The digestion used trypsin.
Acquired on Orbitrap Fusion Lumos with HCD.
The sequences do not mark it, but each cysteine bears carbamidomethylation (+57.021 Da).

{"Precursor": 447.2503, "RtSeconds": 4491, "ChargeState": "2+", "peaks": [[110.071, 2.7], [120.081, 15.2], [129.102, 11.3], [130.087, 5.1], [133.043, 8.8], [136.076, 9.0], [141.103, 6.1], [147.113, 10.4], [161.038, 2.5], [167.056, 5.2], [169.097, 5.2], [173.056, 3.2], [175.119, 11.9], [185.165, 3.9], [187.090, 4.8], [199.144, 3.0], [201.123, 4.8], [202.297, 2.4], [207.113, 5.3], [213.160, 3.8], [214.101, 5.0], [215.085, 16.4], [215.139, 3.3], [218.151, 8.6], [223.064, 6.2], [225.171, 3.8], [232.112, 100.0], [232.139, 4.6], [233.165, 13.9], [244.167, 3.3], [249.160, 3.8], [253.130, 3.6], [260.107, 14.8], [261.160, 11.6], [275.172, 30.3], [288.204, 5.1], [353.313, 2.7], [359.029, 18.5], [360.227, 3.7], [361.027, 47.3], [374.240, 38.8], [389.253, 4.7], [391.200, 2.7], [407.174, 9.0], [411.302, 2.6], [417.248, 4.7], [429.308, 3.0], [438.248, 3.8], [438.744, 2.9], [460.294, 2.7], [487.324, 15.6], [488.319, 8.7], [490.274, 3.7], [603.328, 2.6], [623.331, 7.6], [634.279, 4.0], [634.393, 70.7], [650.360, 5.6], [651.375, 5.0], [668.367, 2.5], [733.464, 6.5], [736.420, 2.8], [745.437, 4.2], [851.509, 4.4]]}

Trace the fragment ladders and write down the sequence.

The precursor at m/z 447.2503, charge 2+, has a neutral mass of 892.486 Da.

y series from the C-terminal end, starting value H2O + H+ (19.018):
y1 147.113: +128.095 = K
y2 218.151: +71.038 = A
y3 275.172: +57.021 = G
y4 374.240: +99.068 = V
y5 487.324: +113.084 = L/I
y6 634.393: +147.069 = F
y7 733.464: +99.071 = V
Difference between MH+ and the last y ion: 160.03 = C(+57.02)

With a proton (1.007) as the starting point, the b ladder from the N-terminus reads:
b2 260.107: +259.100 = maybe C(+57.02) + V, or M + Q; order not shown
b3 407.174: +147.067 = F

Peptide matched to the spectrum: CVFIVGAK, computed mass 892.484 Da. Note that the steps do not separate L from I.

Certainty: 99%
Peak assignments: 120.081 = imm F, 129.102 = y1-H2O+, 130.087 = y1-NH3+, 133.043 = a1+, 147.113 = y1+, 185.165 = int(IV-CO), 201.123 = y2-NH3+, 213.160 = int(IV), 218.151 = y2+, 232.112 = a2+, 233.165 = int(FI-CO), 244.167 = y5++, 260.107 = b2+, 261.160 = int(FI), 275.172 = y3+, 360.227 = int(VFI), 374.240 = y4+, 407.174 = b3+, 417.248 = int(FIVG), 438.248 = parent-H2O++, 487.324 = y5+, 634.393 = y6+, 733.464 = y7+